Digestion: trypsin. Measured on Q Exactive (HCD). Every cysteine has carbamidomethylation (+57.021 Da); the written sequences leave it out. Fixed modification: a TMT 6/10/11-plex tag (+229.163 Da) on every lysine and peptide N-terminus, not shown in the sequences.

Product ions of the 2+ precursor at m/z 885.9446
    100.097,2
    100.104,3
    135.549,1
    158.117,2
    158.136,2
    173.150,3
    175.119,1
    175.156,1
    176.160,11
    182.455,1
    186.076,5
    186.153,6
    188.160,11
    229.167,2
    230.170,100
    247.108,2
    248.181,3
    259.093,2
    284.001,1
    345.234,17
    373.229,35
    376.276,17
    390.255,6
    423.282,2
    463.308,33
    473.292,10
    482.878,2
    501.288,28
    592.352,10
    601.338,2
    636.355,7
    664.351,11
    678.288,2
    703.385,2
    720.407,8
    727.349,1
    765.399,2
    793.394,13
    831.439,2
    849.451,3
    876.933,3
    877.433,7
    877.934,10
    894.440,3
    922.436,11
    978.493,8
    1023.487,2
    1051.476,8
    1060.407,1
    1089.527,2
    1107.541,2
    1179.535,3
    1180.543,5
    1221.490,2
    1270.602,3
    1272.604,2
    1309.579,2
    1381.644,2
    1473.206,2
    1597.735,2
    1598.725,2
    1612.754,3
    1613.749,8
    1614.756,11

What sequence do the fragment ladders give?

In neutral form, the 2+ precursor at m/z 885.9446 has a mass of 1769.875 Da.

y ladder as read from the C-terminus, with water plus a proton (19.018) as the base:
y1 376.276: +357.258 = K(+229.16)
y2 463.308: +87.032 = S
y3 592.352: +129.044 = E
y4 720.407: +128.055 = Q
y5 849.451: +129.044 = E
y6 978.493: +129.042 = E
y7 1107.541: +129.048 = E
y8 1270.602: +163.061 = Y
From the last y ion up to MH+: 500.28 = a gap that fits D + R, after taking off the terminal +229.16 (order open)

b series, N-terminal end first, starting from the mass of a proton (1.007):
b1 373.229: +372.222 = E(+14.02) with the terminal +229.16
b2 501.288: +128.059 = Q
b3 664.351: +163.063 = Y
b4 793.394: +129.043 = E
b5 922.436: +129.042 = E
b6 1051.476: +129.040 = E
b7 1179.535: +128.059 = Q
End of the b ladder to MH+ - H2O: 573.34 = a gap of unknown composition

Calculated mass 1769.873 Da; matched peptide E(me)QYEEEQESK.

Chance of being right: 0.90
Peaks accounted for: y1 = 376.276, y2 = 463.308, y3 = 592.352, y4 = 720.407, y5 = 849.451, y6 = 978.493, y7 = 1107.541, y8 = 1270.602, b1 = 373.229, b2 = 501.288, b3 = 664.351, b4 = 793.394, b5 = 922.436, b6 = 1051.476, b7 = 1179.535, y4-NH3 = 703.385, y5-H2O = 831.439, y7-H2O = 1089.527, y9-NH3 = 1381.644, a1 = 345.234, a2 = 473.292, a3 = 636.355, a4 = 765.399, a5 = 894.440, a6 = 1023.487, precursor-H2O²⁺ = 876.933, precursor-NH3²⁺ = 877.433, internal-EE = 259.093, tag ion = 230.170, precursor-NH3²⁺ M+1 = 877.934